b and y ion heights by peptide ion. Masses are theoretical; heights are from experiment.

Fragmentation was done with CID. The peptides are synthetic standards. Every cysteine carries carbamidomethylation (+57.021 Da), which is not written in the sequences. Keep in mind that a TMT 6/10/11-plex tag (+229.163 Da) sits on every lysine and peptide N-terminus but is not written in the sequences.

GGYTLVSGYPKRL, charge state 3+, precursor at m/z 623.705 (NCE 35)
```text
1) 371.760	100 (y4 2+)
2) 481.803	100 (y6 2+)
3) 507.276	100 (b3)
4) 525.319	200 (y7 2+)
5) 574.853	100 (y8 2+)
6) 608.324	450 (b4)
7) 631.395	50 (y9 2+)
8) 681.919	150 (y10 2+)
9) 721.408	850 (b5)
10) 742.514	250 (y4)
11) 763.451	150 (y11 2+)
12) 791.456	400 (b11 2+)
13) 820.477	1000 (b6)
14) 907.509	100 (b7)
15) 962.598	150 (y6)
16) 964.530	300 (b8)
17) 1049.630	350 (y7)
18) 1127.593	100 (b9)
19) 1148.699	100 (y8)
```

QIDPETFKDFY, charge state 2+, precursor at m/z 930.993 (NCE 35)
```text
1) 358.229	120 (b1)
2) 471.313	70 (b2)
3) 586.340	860 (b3)
4) 695.840	10 (y9 2+)
5) 709.408	60 (b8 2+)
6) 766.922	470 (b9 2+)
7) 801.434	50 (y4)
8) 812.435	50 (b5)
9) 840.456	150 (b10 2+)
10) 913.483	20 (b6)
11) 948.503	60 (y5)
12) 1049.551	80 (y6)
13) 1060.551	10 (b7)
14) 1275.646	1000 (y8)
15) 1390.673	90 (y9)
16) 1503.757	70 (y10)
```

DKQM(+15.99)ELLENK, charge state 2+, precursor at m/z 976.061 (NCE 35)
```text
1) 345.197	75 (b1)
2) 376.276	625 (y1)
3) 487.790	25 (y6 2+)
4) 490.319	600 (y2)
5) 553.799	25 (b5 2+)
6) 561.307	50 (y7 2+)
7) 619.361	350 (y3)
8) 666.883	50 (b7 2+)
9) 702.455	200 (b2)
10) 731.405	175 (b8 2+)
11) 732.445	225 (y4)
12) 788.426	250 (b9 2+)
13) 803.966	1000 (y9 2+)
14) 830.514	250 (b3)
15) 845.529	450 (y5)
16) 1106.592	75 (b5)
17) 1121.607	200 (y7)
18) 1219.676	50 (b6)
19) 1249.666	50 (y8)
20) 1332.760	175 (b7)
21) 1461.802	200 (b8)
22) 1575.845	125 (b9)
23) 1606.924	75 (y9)
```

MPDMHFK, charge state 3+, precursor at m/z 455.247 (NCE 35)
```text
1) 330.705	180 (y3 2+)
2) 361.211	30 (b1)
3) 376.276	160 (y1)
4) 396.225	1000 (y4 2+)
5) 421.199	170 (b5 2+)
6) 494.733	40 (b6 2+)
7) 502.265	10 (y6 2+)
8) 523.344	480 (y2)
9) 573.290	680 (b3)
10) 660.403	20 (y3)
11) 704.331	170 (b4)
```

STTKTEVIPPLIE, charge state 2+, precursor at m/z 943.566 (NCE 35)
```text
1) 471.281	40 (y4)
2) 553.827	90 (b6 2+)
3) 568.334	750 (y5)
4) 603.361	140 (b7 2+)
5) 659.903	240 (b8 2+)
6) 681.418	40 (y6)
7) 708.429	130 (b9 2+)
8) 756.956	30 (b10 2+)
9) 785.469	10 (y12 2+)
10) 813.498	160 (b11 2+)
11) 870.040	440 (b12 2+)
12) 876.555	20 (b4)
13) 1106.646	30 (b6)
14) 1205.714	140 (b7)
15) 1318.798	1000 (b8)
```

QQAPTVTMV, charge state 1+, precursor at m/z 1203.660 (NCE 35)
```text
1) 358.229	80 (b1)
2) 486.287	530 (b2)
3) 557.324	1000 (b3)
4) 647.343	90 (y6)
5) 654.377	40 (b4)
6) 718.380	30 (y7)
7) 755.425	410 (b5)
8) 846.439	30 (y8)
9) 854.493	960 (b6)
10) 955.541	760 (b7)
11) 1086.582	770 (b8)
```

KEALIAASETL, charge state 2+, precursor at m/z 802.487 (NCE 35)
```text
1) 507.342	270 (b5 2+)
2) 542.860	480 (b6 2+)
3) 578.379	570 (b7 2+)
4) 587.428	40 (b1)
5) 591.298	20 (y6)
6) 621.895	350 (b8 2+)
7) 686.416	1000 (b9 2+)
8) 704.383	20 (y7)
9) 716.471	60 (b2)
10) 736.940	880 (b10 2+)
11) 787.508	40 (b3)
12) 900.592	130 (b4)
13) 1013.676	200 (b5)
14) 1084.713	150 (b6)
15) 1155.750	130 (b7)
16) 1242.782	40 (b8)
17) 1371.825	30 (b9)
```

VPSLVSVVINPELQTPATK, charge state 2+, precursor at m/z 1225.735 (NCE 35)
```text
1) 376.276	281 (y1)
2) 477.323	134 (y2)
3) 513.323	1000 (b3)
4) 548.361	24 (y3)
5) 607.353	49 (y9 2+)
6) 626.407	171 (b4)
7) 645.413	708 (y4)
8) 664.375	61 (y10 2+)
9) 720.917	24 (y11 2+)
10) 725.476	354 (b5)
11) 746.461	232 (y5)
12) 770.451	12 (y12 2+)
13) 812.508	305 (b6)
14) 874.520	110 (y6)
15) 911.576	463 (b7)
16) 913.035	134 (y15 2+)
17) 969.577	256 (y16 2+)
18) 987.604	122 (y7)
19) 1010.645	512 (b8)
20) 1013.093	24 (y17 2+)
21) 1061.620	98 (y18 2+)
22) 1116.646	305 (y8)
23) 1123.729	415 (b9)
24) 1213.699	317 (y9)
25) 1327.742	37 (y10)
26) 1334.824	183 (b11)
27) 1440.826	61 (y11)
28) 1463.867	12 (b12)
29) 1539.894	61 (y12)
30) 1638.963	73 (y13)
31) 1725.995	61 (y14)
32) 1806.057	37 (b15)
33) 1938.147	268 (y16)
```

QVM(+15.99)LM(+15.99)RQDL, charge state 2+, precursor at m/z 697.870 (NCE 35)
```text
1) 358.229	80 (b1)
2) 457.297	80 (b2)
3) 510.780	80 (b6 2+)
4) 574.810	80 (b7 2+)
5) 604.333	40 (b3)
6) 632.323	1000 (b8 2+)
7) 717.417	40 (b4)
8) 864.452	40 (b5)
9) 1037.512	40 (y8)
```

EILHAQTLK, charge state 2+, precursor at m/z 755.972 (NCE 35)
```text
1) 359.213	489 (b1)
2) 376.276	947 (y1)
3) 461.271	32 (b6 2+)
4) 463.785	53 (y6 2+)
5) 472.297	776 (b2)
6) 489.360	340 (y2)
7) 520.327	11 (y7 2+)
8) 576.869	64 (y8 2+)
9) 585.381	1000 (b3)
10) 590.407	298 (y3)
11) 718.466	500 (y4)
12) 722.440	553 (b4)
13) 789.503	755 (y5)
14) 793.477	340 (b5)
15) 921.536	255 (b6)
16) 926.562	638 (y6)
17) 1022.583	96 (b7)
18) 1039.646	436 (y7)
19) 1135.667	160 (b8)
20) 1152.730	138 (y8)
```

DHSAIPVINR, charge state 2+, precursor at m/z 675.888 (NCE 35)
```text
1) 289.162	30 (y2)
2) 345.197	660 (b1)
3) 377.208	70 (b5 2+)
4) 402.246	50 (y3)
5) 425.735	80 (b6 2+)
6) 475.269	60 (b7 2+)
7) 482.256	200 (b2)
8) 501.314	30 (y4)
9) 503.793	50 (y9 2+)
10) 531.811	10 (b8 2+)
11) 569.288	190 (b3)
12) 588.832	40 (b9 2+)
13) 598.367	860 (y5)
14) 640.325	540 (b4)
15) 711.451	200 (y6)
16) 753.409	1000 (b5)
17) 782.488	310 (y7)
18) 850.462	30 (b6)
19) 869.520	500 (y8)
20) 949.530	140 (b7)
21) 1006.579	920 (y9)
22) 1062.615	70 (b8)
23) 1176.657	150 (b9)
```